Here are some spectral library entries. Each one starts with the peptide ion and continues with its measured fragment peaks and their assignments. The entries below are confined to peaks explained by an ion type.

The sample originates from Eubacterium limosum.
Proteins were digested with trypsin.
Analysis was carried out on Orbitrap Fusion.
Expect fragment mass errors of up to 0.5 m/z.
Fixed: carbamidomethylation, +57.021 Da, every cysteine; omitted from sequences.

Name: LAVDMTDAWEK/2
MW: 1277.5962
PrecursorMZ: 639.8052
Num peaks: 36
185.20 69 b2
276.17 67 y2
284.12 127 b3
399.29 145 b4
462.28 151 y3
463.39 38 y3 isotope
530.33 210 b5
531.34 28 b5 isotope
533.32 170 y4
534.32 30 y4 isotope
538.78 140 y9-H2O++
547.96 694 y9++
583.47 41 y10++
613.35 128 b6-H2O
631.01 699 prec-H2O++
648.43 239 y5
649.28 100 y5 isotope
746.46 71 b7
749.37 636 y6
750.45 265 y6 isotope
789.42 24 a8
799.41 39 b8-H2O
817.45 117 b8
880.43 452 y7
881.46 123 y7 isotope
977.45 42 y8-H2O
995.52 999 y8
996.46 425 y8 isotope
1003.58 106 b9
1004.65 40 b9 isotope
1094.51 887 y9
1095.44 502 y9 isotope
1132.51 134 b10
1133.54 75 b10 isotope
1165.62 90 y10
1166.52 38 y10 isotope
Estimated probability: 0.99

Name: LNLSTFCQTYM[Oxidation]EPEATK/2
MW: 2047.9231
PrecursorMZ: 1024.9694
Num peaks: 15
545.38 211 y5
674.45 234 y6
811.55 272 y13++
821.34 431 y7
911.76 579 y15++
984.44 999 y8
1085.61 468 y9
1213.67 499 y10
1373.65 956 y11
1487.62 217 b12-NH3
1504.80 771 b12
1520.76 485 y12
1521.69 282 y12 isotope
1621.71 356 y13
1708.95 932 y14
Estimated probability: 0.99

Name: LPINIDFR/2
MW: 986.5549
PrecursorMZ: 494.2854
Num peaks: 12
183.12 90 a2
211.19 55 b2
322.17 999 y2
437.08 73 y3
437.96 738 y7++
485.54 184 prec-H2O++
550.30 51 y4
664.39 150 y5
666.34 789 b6
667.31 189 b6 isotope
777.44 112 y6
778.49 58 y6 isotope
Estimated probability: 0.98

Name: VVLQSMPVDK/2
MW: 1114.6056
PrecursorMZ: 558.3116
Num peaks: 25
171.14 78 a2
199.11 185 b2
262.22 39 y2
312.18 128 b3
440.22 130 b4
441.40 34 b4 isotope
458.26 423 y4
459.35 999 y8++
527.24 76 b5
549.16 162 prec-H2O++
589.25 143 y5
590.23 52 y5 isotope
640.25 45 b6-H2O
658.30 185 b6
676.31 467 y6
677.33 115 y6 isotope
786.38 20 y7-H2O
787.37 44 y7-NH3
804.31 294 y7
805.33 110 y7 isotope
854.45 35 b8
917.45 624 y8
918.40 273 y8 isotope
969.49 39 b9
1016.62 21 y9
Estimated probability: 0.99

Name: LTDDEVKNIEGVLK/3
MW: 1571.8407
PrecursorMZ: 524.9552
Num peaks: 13
187.21 47 a2
215.18 70 b2
416.29 36 y4
450.96 25 y8++
500.56 157 y9++
519.07 431 prec-H2O+++
545.33 81 y5
546.35 19 y5 isotope
622.50 77 y11++
679.99 999 y12++
730.34 269 y13++
772.44 27 y7
773.47 13 y7 isotope
Estimated probability: 0.99